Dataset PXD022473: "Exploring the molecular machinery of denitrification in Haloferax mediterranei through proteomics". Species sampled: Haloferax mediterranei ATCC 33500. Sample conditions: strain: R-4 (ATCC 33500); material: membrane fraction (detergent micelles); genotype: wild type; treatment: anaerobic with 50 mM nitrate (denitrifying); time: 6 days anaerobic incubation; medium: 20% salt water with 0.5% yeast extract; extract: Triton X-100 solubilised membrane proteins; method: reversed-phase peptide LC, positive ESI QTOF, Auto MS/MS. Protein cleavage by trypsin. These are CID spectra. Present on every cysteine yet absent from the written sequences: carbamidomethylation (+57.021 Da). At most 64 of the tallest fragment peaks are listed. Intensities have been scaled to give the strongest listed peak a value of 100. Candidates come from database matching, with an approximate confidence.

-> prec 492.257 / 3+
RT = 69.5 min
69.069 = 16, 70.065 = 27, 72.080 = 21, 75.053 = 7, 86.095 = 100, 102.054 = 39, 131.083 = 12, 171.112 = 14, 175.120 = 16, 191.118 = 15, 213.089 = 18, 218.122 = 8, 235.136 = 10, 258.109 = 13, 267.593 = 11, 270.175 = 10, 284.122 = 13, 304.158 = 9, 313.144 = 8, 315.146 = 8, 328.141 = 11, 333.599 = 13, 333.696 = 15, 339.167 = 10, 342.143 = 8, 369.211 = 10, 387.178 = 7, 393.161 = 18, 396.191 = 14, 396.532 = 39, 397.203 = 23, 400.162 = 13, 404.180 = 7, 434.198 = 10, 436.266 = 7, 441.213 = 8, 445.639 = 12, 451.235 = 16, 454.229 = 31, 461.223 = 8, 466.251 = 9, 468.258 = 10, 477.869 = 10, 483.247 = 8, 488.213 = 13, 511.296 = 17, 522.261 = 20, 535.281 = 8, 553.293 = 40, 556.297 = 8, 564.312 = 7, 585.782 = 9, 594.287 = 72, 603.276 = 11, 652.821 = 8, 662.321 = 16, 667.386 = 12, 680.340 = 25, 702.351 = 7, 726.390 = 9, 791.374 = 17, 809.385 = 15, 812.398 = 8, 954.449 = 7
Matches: {"IGVPDAIEGTAFER": "near certain, 99%"}
Modifications: none; Formula: C65H103N17O22; Theoretical neutral mass: 1473.7464 Da; Matched intensity: 49%; Bonds covered: 8 of 13; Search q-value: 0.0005; Protein match: Mechanosensitive ion channel (mscS, I3R5E9); Position in protein: 69-82; Observed mass: 1473.749 Da; Order not fixed by the main ion series: I1-G2, V3-A6, G9-T10
Fragment ions:
ion	m/z
imm. P	70.065
imm. V	72.080
imm. L/I	86.095
imm. E	102.054
b2	171.112
y1	175.120
internal-PDA	284.122
y2	304.158
y7-H2O(2+)	396.191
y3-NH3	434.198
y3	451.235
y4	522.261
b6-H2O	535.281
b6	553.293
y11-H2O(2+)	594.287
y12(2+)	652.821
y6-H2O	662.321
y6	680.340
y7-H2O	791.374
y7	809.385